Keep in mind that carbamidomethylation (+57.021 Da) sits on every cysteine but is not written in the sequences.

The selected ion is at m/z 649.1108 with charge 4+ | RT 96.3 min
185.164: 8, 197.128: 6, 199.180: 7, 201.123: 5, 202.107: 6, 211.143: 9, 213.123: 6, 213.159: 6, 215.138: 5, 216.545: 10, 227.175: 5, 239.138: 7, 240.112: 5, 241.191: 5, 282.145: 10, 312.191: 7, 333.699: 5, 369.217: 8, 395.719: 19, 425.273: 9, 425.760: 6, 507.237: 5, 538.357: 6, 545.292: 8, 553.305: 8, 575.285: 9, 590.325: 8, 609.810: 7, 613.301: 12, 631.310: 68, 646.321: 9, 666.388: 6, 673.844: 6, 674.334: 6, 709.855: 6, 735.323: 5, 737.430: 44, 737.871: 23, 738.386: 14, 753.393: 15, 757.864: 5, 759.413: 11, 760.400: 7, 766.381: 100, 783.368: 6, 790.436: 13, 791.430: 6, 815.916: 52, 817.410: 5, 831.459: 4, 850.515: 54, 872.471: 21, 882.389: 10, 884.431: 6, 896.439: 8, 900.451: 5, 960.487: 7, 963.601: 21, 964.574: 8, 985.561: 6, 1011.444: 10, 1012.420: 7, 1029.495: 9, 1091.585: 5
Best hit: none found
Measured neutral mass: 2592.414 Da

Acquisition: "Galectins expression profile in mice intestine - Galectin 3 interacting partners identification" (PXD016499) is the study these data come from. The analysed material came from Mus musculus. Recorded for this sample: strain: C57BL/6; material: jejunum enterocytes. Digested with trypsin. Fragmentation by HCD.